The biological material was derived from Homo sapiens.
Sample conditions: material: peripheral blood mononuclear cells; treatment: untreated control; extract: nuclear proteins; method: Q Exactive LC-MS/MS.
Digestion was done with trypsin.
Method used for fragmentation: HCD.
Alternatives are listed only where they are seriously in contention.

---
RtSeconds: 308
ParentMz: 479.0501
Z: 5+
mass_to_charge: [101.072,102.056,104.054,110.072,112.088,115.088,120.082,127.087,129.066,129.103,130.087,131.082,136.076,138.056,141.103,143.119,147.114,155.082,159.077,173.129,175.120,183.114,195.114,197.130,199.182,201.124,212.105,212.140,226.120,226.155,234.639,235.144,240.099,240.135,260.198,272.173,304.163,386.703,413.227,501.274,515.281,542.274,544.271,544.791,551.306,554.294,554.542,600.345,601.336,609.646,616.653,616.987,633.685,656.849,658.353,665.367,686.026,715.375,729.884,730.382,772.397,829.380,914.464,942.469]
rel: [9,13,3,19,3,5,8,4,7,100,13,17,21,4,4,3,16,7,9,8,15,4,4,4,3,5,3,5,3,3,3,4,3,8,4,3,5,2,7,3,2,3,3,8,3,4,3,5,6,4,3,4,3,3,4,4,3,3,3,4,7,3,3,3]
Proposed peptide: ISAM(ox)KEEKEQLSAERQEQIK 90%
Molecular formula: C99H171N29O37S | Precursor mass error: +1.2 ppm | Matched intensity: 48% | Species: Homo sapiens | Measured neutral mass: 2390.214 Da | Order not shown by the fragments: I1-S2, A3-M4, K5-K8, A13-Q18
Explained peaks:
- 101.072: Q immonium
- 102.056: E immonium
- 104.054: M immonium
- 112.088: R-NH3 immonium
- 129.103: y1-H2O
- 130.087: y1-NH3
- 147.114: y1
- 173.129: a2
- 183.114: b2-H2O
- 201.124: b2
- 260.198: y2
- 501.274: y8++
- 544.791: y9++
- 601.336: y10++
- 656.849: y11-NH3++
- 658.353: y16+++
- 665.367: y11++
- 729.884: y12++
- 730.382: y12++ 13C
- 914.464: y15-NH3++